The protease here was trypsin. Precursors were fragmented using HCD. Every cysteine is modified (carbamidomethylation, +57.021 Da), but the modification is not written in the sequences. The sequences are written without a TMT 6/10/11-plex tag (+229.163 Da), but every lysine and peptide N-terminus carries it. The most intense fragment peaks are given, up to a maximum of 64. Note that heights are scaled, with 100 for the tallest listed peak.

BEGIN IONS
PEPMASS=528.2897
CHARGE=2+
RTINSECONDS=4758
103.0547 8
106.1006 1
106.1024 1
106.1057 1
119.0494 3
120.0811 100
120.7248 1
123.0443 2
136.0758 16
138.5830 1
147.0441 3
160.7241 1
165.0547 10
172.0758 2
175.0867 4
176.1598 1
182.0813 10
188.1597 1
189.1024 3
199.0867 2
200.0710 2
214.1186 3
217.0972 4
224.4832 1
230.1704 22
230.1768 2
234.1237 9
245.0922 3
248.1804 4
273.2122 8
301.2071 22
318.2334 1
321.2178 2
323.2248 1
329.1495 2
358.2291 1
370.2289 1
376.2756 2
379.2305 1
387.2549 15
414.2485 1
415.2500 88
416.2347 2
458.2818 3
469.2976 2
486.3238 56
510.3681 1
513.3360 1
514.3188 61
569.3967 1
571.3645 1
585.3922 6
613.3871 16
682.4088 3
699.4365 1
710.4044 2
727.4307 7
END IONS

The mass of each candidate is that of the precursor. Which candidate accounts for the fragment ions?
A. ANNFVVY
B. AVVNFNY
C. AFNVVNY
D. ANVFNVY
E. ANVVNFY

E

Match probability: 0.95
Identified fragments:
120.0811  imm. F
136.0758  imm. Y
182.0813  y1
214.1186  internal NV
230.1704  whole tag
273.2122  a1
301.2071  b1
329.1495  y2
387.2549  a2
415.2500  b2
486.3238  a3
514.3188  b3
585.3922  a4
613.3871  b4
699.4365  a5
710.4044  b5-NH3
727.4307  b5